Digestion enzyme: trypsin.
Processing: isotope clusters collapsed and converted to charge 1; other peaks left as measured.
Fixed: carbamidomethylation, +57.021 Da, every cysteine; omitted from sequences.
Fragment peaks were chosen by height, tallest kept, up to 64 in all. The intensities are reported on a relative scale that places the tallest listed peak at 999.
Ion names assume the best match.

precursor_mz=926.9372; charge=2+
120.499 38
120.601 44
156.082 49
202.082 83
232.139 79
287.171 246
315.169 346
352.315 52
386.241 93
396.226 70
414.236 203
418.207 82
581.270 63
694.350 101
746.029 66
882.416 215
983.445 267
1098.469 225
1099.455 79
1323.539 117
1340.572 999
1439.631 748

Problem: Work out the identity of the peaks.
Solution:
232.14 y_2
418.21 y_4
581.27 y_5
694.35 y_6
983.45 y_9
1098.47 y_10
1340.57 y_12
1439.63 y_13
202.08 b_3
315.17 b_4
414.24 b_5
1323.54 y_12-NH3
396.23 b_5-H2O
287.17 a_4
386.24 a_5

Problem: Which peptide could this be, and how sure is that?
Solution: SGGLVVNQDSSDLYGEGR
Certainty: confident, 99%
Runners-up: -

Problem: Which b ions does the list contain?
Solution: b3, b4 and b5.

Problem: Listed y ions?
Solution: y2, y4, y5, y6, y9, y10, y12 and y13.

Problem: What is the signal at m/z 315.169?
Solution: The ion b_4 gives the peak at m/z 315.169; it corresponds to the first 4 residues (SGGL), charge 1+.

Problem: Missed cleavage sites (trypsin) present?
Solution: The peptide contains none.